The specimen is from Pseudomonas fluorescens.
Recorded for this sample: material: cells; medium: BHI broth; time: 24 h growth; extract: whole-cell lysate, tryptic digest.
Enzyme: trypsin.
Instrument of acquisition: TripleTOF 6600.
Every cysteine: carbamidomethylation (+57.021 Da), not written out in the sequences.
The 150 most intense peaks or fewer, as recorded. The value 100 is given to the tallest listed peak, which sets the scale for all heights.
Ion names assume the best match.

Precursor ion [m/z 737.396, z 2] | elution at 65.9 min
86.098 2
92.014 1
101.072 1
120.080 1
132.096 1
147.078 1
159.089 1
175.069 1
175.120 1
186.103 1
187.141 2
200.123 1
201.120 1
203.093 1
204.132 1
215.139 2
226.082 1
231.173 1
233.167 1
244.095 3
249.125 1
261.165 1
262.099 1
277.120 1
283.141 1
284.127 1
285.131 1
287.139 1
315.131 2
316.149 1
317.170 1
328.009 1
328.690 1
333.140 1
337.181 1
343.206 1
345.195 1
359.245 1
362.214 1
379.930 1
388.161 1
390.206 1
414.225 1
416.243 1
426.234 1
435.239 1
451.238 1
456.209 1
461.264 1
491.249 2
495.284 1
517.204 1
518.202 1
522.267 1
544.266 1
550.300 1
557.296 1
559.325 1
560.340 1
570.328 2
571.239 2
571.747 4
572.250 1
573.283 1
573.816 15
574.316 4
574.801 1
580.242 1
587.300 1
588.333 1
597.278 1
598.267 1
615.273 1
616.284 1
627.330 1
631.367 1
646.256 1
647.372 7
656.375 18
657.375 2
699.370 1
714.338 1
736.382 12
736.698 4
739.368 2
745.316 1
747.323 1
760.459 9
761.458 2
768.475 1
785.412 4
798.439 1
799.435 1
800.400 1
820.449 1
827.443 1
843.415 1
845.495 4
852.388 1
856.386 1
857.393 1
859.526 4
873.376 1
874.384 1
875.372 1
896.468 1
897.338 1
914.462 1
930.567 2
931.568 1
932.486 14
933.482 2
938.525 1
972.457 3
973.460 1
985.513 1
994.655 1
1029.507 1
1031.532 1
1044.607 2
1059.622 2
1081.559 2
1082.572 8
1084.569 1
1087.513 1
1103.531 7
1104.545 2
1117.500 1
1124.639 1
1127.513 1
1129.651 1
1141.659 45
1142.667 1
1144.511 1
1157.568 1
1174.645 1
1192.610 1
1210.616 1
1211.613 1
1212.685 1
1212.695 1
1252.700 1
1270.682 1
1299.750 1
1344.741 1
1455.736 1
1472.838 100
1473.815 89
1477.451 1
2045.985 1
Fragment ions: y2 (204.13), y6 (560.34), y7 (647.37), y8 (760.46), y9 (859.53), y10 (930.57), y11 (1044.61), y12 (1141.66), y13 (1212.70), b2 (175.07), b3 (262.10), b4 (333.14), b7 (615.27), b8 (714.34), b10 (914.46), b13 (1157.57), b14 (1270.68), y12-NH3 (1124.64), b3-H2O (244.10), b4-H2O (315.13), a2 (147.08), int(APN) (283.14), immonium L/I (86.10), y8+i (761.46), y10+i (931.57), y12+i (1142.67)
Top candidate: SSSAPNAVLSVSGIGK - 99%
Formula: C62H108N18O23 | Monoisotopic mass: 1472.7835 Da | Cleavages seen: 11 of 15 | Neutral mass: 1472.777 Da | Order not fixed by the main ion series: V11-G13, G15-K16